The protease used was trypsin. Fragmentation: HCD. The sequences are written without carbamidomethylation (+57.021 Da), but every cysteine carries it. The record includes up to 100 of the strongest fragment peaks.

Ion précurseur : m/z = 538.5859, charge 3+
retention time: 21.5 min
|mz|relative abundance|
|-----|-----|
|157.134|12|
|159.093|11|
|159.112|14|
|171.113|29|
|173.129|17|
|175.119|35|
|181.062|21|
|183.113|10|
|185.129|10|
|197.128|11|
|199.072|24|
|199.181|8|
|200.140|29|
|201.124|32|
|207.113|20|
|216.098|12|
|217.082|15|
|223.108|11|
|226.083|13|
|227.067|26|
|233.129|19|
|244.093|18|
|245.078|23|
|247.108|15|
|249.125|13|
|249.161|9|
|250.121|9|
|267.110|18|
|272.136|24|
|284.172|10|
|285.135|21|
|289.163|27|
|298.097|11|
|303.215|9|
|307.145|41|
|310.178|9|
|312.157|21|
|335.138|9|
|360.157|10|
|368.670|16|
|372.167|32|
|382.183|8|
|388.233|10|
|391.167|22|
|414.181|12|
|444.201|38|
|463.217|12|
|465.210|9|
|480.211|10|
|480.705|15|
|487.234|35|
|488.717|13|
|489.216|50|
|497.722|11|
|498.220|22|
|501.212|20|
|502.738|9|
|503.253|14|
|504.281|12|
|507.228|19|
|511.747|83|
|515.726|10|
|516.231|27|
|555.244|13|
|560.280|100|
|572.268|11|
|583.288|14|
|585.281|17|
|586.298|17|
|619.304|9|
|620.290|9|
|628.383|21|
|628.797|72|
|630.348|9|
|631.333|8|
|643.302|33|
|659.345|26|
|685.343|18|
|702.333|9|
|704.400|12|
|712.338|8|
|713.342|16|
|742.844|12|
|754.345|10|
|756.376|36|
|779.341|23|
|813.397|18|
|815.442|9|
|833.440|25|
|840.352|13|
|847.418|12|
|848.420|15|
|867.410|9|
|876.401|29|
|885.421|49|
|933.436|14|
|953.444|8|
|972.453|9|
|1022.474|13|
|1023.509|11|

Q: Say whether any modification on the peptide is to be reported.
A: Nope.

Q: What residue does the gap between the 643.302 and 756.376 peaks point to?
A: The separation is 113.074, consistent with leucine or isoleucine (L/I) at residue mass 113.084.

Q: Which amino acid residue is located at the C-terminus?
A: Lysine, i.e. K.

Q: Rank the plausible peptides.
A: EDISFHEIAQHCK
Conf.: confident

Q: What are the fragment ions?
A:
a2: 217.082
b2-H2O: 227.067
b2: 245.078
y2: 307.145
internal SFH: 372.167
internal FHE: 414.181
y3: 444.201
internal DISF: 463.217
internal SFHE: 501.212
y8-H2O²⁺: 502.738
y8²⁺: 511.747
y4-NH3: 555.244
y4: 572.268
y9²⁺: 585.281
y10-NH3²⁺: 620.290
y10²⁺: 628.797
y5: 643.302
y11²⁺: 685.343
y12²⁺: 742.844
y6: 756.376
b7-H2O: 840.352
y7-H2O: 867.410
y7: 885.421
b8-H2O: 953.444
y8: 1022.474